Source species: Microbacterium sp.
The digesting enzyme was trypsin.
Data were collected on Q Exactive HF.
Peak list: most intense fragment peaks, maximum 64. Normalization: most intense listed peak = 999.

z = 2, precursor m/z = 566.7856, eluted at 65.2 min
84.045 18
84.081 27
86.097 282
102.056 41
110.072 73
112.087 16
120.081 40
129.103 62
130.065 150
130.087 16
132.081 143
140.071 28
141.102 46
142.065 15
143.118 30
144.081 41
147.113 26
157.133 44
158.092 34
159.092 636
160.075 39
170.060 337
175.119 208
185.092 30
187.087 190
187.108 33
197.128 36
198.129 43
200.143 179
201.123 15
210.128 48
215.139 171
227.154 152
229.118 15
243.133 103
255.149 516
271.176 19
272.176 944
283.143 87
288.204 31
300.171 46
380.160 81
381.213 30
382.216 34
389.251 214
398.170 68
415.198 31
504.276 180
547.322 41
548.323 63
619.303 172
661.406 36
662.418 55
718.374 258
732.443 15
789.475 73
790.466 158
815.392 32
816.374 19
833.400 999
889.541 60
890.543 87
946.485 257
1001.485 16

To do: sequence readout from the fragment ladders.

The precursor has m/z 566.7856 and charge 2+, which gives a neutral mass of 1131.557 Da.

y ladder, starting at 19.018 for water plus a proton, read from the C-terminus:
y1 175.119: +156.101 = R
y2 288.204: +113.085 = L/I
y3 389.251: +101.047 = T
y4 504.276: +115.025 = D
y5 619.303: +115.027 = D
y6 718.374: +99.071 = V
y7 833.400: +115.026 = D
y8 946.485: +113.085 = L/I
Final y -> MH+: 186.08 = W

We read the b series from the N-terminus, starting from a proton (1.007):
b2 300.171: +299.164 = perhaps L/I + W (order unknown)
b3 415.198: +115.027 = D

The peptide assignment is WIDVDDTLR, for which the calculated mass is 1131.556 Da. The ladders do not distinguish L from I.

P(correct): 0.99
Fragment annotation: imm L/I = 86.097; imm R-NH3 = 112.087; y1-NH3 = 158.092; imm W = 159.092; y1 = 175.119; internal TL-H2O = 197.128; internal ID-CO = 201.123; internal TL = 215.139; internal ID = 229.118; y2-NH3 = 271.176; a2 = 272.176; y2 = 288.204; b2 = 300.171; y3 = 389.251; b3 = 415.198; y4 = 504.276; y5 = 619.303; y6 = 718.374; y7-H2O = 815.392; y7-NH3 = 816.374; y7 = 833.400; y8 = 946.485